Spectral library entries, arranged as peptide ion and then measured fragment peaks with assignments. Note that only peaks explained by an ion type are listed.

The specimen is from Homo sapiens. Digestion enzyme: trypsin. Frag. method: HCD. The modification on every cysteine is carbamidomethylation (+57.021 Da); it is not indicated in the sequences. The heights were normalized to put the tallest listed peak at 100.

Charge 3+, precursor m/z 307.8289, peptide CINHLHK
#1 MZ: 74.061 int: 4 id: y1^2
#2 MZ: 84.082 int: 90 id: imm K-17
#3 MZ: 86.097 int: 100 id: imm L/I
#4 MZ: 87.056 int: 8 id: imm N
#5 MZ: 101.108 int: 6 id: imm K
#6 MZ: 110.072 int: 83 id: imm H
#7 MZ: 129.103 int: 58 id: y1-18
#8 MZ: 130.087 int: 29 id: y1-17
#9 MZ: 133.044 int: 20 id: a1
#10 MZ: 147.113 int: 31 id: y1
#11 MZ: 246.128 int: 22 id: a2
#12 MZ: 266.162 int: 11 id: y2-18
#13 MZ: 267.663 int: 4 id: y4^2
#14 MZ: 284.175 int: 9 id: y2
#15 MZ: 316.172 int: 12 id: y5-17^2
#16 MZ: 324.683 int: 8 id: y5^2
#17 MZ: 365.195 int: 13 id: int(INH)
#18 MZ: 397.256 int: 6 id: y3
#19 MZ: 508.197 int: 4 id: b4-17
How sure: 99%

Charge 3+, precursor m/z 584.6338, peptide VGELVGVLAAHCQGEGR
#1 MZ: 129.103 int: 51 id: a2
#2 MZ: 157.098 int: 73 id: b2
#3 MZ: 175.120 int: 32 id: y1
#4 MZ: 185.166 int: 35 id: int(LV-28)
#5 MZ: 187.072 int: 32 id: int(GE)
#6 MZ: 213.160 int: 22 id: int(LV)
#7 MZ: 215.138 int: 16 id: int(EL-28)
#8 MZ: 232.141 int: 38 id: y2
#9 MZ: 243.134 int: 25 id: int(EL)
#10 MZ: 256.167 int: 25 id: int(VGV)
#11 MZ: 258.147 int: 12 id: a3
#12 MZ: 270.182 int: 38 id: int(LVG)
#13 MZ: 286.140 int: 100 id: b3
#14 MZ: 300.156 int: 53 id: int(GEL)
#15 MZ: 341.219 int: 21 id: int(GVLA)
#16 MZ: 371.231 int: 21 id: a4
#17 MZ: 399.224 int: 42 id: b4
#18 MZ: 418.206 int: 16 id: y4
#19 MZ: 422.181 int: 47 id: y7^2
#20 MZ: 457.700 int: 26 id: y8^2
#21 MZ: 493.219 int: 42 id: y9^2
#22 MZ: 546.262 int: 15 id: y5
#23 MZ: 549.761 int: 63 id: y10^2
#24 MZ: 599.295 int: 12 id: y11^2
#25 MZ: 627.804 int: 96 id: y12^2
#26 MZ: 677.340 int: 55 id: y13^2
#27 MZ: 706.296 int: 74 id: y6
#28 MZ: 733.887 int: 15 id: y14^2
#29 MZ: 734.385 int: 16 id: y14^2 M+1
#30 MZ: 826.915 int: 12 id: y16^2
#31 MZ: 843.354 int: 78 id: y7
#32 MZ: 914.391 int: 80 id: y8
#33 MZ: 985.430 int: 78 id: y9
#34 MZ: 1098.517 int: 39 id: y10
#35 MZ: 1254.603 int: 21 id: y12
How sure: 99%

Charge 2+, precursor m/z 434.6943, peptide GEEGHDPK
#1 MZ: 70.066 int: 37 id: imm P
#2 MZ: 84.045 int: 6 id: imm E-18
#3 MZ: 84.082 int: 67 id: imm K-17
#4 MZ: 101.108 int: 11 id: imm K
#5 MZ: 102.056 int: 9 id: imm E
#6 MZ: 110.072 int: 18 id: imm H
#7 MZ: 129.103 int: 48 id: y1-18
#8 MZ: 130.087 int: 16 id: y1-17
#9 MZ: 147.113 int: 40 id: y1
#10 MZ: 159.077 int: 20 id: a2
#11 MZ: 187.072 int: 19 id: b2
#12 MZ: 226.156 int: 20 id: y2-18
#13 MZ: 244.166 int: 100 id: y2
#14 MZ: 310.115 int: 12 id: int(GHD)
#15 MZ: 439.158 int: 18 id: int(EGHD)
#16 MZ: 482.202 int: 5 id: a5
#17 MZ: 510.194 int: 4 id: b5
#18 MZ: 607.214 int: 4 id: b6-18
#19 MZ: 625.222 int: 32 id: b6
How sure: 90%

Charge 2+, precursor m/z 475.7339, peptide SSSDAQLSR
#1 MZ: 84.045 int: 7 id: imm Q-17
#2 MZ: 86.097 int: 100 id: imm L/I
#3 MZ: 88.040 int: 3 id: imm D
#4 MZ: 101.072 int: 6 id: imm Q
#5 MZ: 112.088 int: 3 id: imm R-17
#6 MZ: 147.077 int: 11 id: a2
#7 MZ: 157.061 int: 3 id: b2-18
#8 MZ: 175.072 int: 8 id: b2
#9 MZ: 175.120 int: 11 id: y1
#10 MZ: 262.150 int: 4 id: y2
#11 MZ: 313.188 int: 2 id: int(AQL)
#12 MZ: 375.238 int: 5 id: y3
#13 MZ: 503.294 int: 5 id: y4
#14 MZ: 574.332 int: 6 id: y5
#15 MZ: 689.363 int: 4 id: y6
#16 MZ: 776.391 int: 6 id: y7
How sure: 90%